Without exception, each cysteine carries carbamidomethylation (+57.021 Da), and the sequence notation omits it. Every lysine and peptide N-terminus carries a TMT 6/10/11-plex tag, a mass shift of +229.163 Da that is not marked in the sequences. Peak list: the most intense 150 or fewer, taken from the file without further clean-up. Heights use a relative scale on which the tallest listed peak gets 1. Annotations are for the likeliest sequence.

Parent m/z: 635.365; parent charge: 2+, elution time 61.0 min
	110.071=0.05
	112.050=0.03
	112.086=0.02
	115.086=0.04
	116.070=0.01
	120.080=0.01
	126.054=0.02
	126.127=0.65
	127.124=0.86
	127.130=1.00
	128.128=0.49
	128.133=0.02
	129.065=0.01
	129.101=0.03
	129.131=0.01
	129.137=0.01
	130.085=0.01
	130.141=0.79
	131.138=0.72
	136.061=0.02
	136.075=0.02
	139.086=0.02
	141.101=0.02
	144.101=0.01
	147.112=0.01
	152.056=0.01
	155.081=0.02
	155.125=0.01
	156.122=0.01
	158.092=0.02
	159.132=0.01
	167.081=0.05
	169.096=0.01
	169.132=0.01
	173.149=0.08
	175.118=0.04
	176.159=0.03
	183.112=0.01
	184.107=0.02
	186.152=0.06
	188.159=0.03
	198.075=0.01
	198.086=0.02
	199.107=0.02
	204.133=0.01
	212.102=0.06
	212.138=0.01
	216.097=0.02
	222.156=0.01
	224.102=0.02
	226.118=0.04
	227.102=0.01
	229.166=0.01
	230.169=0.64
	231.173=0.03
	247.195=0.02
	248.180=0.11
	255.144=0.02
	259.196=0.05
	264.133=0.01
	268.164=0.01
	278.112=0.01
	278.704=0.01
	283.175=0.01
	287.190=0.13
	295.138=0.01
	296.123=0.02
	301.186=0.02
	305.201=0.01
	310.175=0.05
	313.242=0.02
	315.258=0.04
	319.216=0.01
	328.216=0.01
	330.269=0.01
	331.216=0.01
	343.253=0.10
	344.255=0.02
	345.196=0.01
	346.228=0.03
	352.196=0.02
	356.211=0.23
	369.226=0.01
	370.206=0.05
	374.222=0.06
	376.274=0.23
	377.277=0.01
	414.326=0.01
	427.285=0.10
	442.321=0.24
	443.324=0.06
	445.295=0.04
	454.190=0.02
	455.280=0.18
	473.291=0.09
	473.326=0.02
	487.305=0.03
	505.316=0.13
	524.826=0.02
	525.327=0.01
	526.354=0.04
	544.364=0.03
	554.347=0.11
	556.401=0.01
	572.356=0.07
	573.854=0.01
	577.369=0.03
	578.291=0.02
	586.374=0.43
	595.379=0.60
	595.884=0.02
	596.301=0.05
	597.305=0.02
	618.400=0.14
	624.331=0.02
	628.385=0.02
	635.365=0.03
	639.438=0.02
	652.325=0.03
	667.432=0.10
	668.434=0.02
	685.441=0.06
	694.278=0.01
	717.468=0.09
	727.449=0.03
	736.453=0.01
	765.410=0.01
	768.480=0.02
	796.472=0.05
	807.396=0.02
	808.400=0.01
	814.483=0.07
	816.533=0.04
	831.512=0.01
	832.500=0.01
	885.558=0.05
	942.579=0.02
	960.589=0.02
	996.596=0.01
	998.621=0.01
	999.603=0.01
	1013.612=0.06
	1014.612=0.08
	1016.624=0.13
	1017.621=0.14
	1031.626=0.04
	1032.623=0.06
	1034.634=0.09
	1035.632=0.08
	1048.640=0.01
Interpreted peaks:
- reporter, 126.127
- reporter, 127.124
- reporter, 127.130
- reporter, 128.128
- reporter, 128.133
- reporter, 129.131
- reporter, 129.137
- reporter, 130.141
- reporter, 131.138
- whole tag, 230.169
- whole tag isotope, 231.173
- a1, 259.196
- b1, 287.190
- b2-H3PO4, 356.211
- y1, 376.274
- y1 isotope, 377.277
- b2, 454.190
- b3-H3PO4, 455.280
- y2-H2O, 487.305
- y2, 505.316
- b4-H3PO4, 554.347
- precursor-H3PO4^2, 586.374
- y3, 618.400
- a4, 624.331
- precursor^2, 635.365
- b4, 652.325
- b5-H3PO4, 667.432
- b5-H3PO4 isotope, 668.434
- y4, 717.468
- b5, 765.410
- b6-H3PO4, 796.472
- y5, 816.533
- y6-H3PO4, 885.558
Candidate sequences:
1. GS[Phospho]VVLEK: 99%
Theoretical neutral mass: 1268.7147 Da
Cleavages seen: 6 of 6
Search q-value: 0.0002
Protein match: Dedicator of cytokinesis protein 11 (DOCK11, Q5JSL3)
Residues: 30-36
Protein's organism: Homo sapiens
Measured neutral mass: 1268.715 Da

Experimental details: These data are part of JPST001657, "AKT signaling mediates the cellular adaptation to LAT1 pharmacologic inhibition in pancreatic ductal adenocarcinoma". Sample origin: Homo sapiens. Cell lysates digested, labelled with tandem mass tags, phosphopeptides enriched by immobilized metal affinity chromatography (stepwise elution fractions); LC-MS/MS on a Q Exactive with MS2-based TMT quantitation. The protein sample was treated with trypsin for digestion. Instrument of acquisition: Q Exactive.